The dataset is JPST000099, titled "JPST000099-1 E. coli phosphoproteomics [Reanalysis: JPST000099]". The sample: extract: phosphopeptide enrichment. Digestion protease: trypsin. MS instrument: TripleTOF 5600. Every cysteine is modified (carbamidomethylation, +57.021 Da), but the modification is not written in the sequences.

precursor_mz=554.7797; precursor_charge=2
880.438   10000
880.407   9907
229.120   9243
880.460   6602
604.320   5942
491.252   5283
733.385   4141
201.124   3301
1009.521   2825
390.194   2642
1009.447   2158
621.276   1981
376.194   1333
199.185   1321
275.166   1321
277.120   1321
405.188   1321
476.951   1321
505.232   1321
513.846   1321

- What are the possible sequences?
  VEFEITN[+0.9840]GAK - probable

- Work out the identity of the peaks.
  a2 201.124, b2 229.120, y3 275.166, int EF 277.120, y4 390.194, y5 491.252, b4 505.232, y6 604.320, y7 733.385, y8 880.438

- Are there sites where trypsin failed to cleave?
  None were missed.